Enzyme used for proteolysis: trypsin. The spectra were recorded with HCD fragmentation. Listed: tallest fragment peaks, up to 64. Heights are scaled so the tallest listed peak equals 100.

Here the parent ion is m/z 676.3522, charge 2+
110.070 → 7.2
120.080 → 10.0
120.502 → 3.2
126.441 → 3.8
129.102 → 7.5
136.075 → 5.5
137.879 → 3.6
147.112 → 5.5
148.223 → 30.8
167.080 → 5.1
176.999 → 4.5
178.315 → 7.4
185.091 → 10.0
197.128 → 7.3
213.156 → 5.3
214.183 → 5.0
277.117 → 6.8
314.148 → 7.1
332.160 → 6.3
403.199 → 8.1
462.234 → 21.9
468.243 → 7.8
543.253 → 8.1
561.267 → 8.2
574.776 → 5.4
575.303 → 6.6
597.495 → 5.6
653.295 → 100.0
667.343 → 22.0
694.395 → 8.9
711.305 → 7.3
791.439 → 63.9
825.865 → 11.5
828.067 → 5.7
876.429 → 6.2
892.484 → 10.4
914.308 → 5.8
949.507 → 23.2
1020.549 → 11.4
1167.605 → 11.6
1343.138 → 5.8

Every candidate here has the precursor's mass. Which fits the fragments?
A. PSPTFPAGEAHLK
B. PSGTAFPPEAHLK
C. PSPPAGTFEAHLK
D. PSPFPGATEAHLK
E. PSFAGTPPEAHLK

E. Matched b and y ions: 3 for A, 6 for B, 3 for C, 3 for D and 11 for E.

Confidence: firm
Peak identities: 110.070: immonium H, 120.080: immonium F, 129.102: y1-18, 147.112: y1, 167.080: b2-18, 185.091: b2, 314.148: b3-18, 332.160: b3, 403.199: b4, 543.253: b6-18, 561.267: b6, 575.303: y11-18(2+), 667.343: parent-18(2+), 694.395: y6, 791.439: y7, 892.484: y8, 949.507: y9, 1020.549: y10, 1167.605: y11